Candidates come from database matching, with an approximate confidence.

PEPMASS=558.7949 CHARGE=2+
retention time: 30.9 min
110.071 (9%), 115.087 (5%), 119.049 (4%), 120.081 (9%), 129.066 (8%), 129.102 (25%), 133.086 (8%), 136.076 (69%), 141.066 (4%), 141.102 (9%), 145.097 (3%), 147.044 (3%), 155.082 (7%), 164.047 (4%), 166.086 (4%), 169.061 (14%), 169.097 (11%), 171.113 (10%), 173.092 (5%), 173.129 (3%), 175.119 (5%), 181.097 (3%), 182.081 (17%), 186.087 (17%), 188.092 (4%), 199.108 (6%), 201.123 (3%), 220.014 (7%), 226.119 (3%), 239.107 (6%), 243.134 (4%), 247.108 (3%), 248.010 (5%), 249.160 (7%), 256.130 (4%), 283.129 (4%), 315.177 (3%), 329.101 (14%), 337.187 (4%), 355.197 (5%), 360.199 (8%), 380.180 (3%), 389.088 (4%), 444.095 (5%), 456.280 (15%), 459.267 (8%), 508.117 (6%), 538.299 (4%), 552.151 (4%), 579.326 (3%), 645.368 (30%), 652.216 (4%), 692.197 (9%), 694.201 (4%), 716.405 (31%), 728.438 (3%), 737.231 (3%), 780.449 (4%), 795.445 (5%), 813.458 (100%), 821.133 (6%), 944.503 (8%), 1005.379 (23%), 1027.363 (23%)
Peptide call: ATMPASVVGQR
Est. probability: 99%
Modifications: none; Chemical formula: C46H81N15O15S; Precursor mass error: -0.4 ppm; Bonds covered: 7 of 10; From protein: PHD finger protein 21A (PHF21A, Q96BD5); Protein positions: 143-153; Species: Homo sapiens; Measured neutral mass: 1115.575 Da
Matched peaks: 175.119: y(1), 360.199: y(3), 459.267: y(4), 645.368: y(6), 716.405: y(7), 813.458: y(8), 944.503: y(9), 173.092: b(2), 795.445: y(8)-H2O, 155.082: b(2)-H2O, 145.097: a(2), 256.130: int(PAS), 355.197: int(PASV)

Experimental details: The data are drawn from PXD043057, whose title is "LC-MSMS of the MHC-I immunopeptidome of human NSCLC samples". The biological source of the sample is Homo sapiens. Sample conditions: material: lung tumor tissue; clinical group: non-small cell lung carcinoma; extract: MHC class I immunoprecipitation (W6/32), eluted peptides. Digestion enzyme: none used. Mass spectrometer used: orbitrap.